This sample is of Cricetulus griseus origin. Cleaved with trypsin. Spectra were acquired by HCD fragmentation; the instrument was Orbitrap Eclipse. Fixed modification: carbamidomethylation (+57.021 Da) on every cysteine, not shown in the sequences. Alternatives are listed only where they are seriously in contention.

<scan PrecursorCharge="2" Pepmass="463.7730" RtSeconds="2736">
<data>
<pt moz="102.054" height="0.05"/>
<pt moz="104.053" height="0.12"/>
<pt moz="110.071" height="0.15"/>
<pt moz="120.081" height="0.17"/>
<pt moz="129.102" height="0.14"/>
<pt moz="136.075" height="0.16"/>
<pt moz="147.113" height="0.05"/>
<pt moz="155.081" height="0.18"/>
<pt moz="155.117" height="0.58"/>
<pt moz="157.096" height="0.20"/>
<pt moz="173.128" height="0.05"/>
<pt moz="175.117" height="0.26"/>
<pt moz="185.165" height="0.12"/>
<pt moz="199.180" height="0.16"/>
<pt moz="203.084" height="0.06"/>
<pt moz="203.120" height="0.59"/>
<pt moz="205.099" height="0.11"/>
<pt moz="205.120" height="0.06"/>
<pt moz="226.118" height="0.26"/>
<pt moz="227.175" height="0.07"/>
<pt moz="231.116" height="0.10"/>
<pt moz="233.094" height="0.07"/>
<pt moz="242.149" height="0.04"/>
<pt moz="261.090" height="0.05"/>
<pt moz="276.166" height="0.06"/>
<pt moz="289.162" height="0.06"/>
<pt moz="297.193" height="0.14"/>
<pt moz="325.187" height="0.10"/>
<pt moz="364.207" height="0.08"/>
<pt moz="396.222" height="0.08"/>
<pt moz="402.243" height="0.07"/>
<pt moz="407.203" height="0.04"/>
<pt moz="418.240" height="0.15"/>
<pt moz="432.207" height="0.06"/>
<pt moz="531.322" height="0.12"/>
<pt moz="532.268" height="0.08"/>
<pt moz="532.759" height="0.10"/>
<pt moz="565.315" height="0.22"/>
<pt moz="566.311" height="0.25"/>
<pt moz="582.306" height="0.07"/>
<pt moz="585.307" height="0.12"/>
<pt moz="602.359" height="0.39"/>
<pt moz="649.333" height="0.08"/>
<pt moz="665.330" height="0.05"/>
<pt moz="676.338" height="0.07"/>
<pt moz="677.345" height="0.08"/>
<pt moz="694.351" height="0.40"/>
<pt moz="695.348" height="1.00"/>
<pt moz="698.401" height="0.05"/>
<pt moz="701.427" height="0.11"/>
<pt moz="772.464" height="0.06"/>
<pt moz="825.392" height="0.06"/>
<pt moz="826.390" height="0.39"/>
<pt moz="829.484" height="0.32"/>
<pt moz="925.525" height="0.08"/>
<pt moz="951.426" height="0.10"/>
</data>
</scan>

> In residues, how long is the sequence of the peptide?
Peptide length = 10 residues.

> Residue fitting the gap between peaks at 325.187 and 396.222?
The gap comes to 71.035. The residue that fits is alanine (A), residue mass 71.037.

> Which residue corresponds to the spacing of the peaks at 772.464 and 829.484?
Observed 57.020, residue mass 57.021, matched to glycine (G).

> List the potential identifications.
PGAVAIGSVR, high

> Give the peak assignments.
b2 (155.081), y1 (175.117), b3 (226.118), int AVA (242.149), a4 (297.193), b4 (325.187), b5 (396.222), y4 (418.240), y5 (531.322), y6 (602.359), y7 (701.427), y8 (772.464), y9 (829.484)

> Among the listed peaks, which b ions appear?
b2, b3, b4 and b5.

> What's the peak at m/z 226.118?
Ion: b3. m/z: 226.118. Corresponds to the first 3 residues (PGA), charge 1+.

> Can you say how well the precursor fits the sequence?
By calculation the m/z is 463.7745, which means an error of -3.3 ppm.

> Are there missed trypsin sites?
No, none.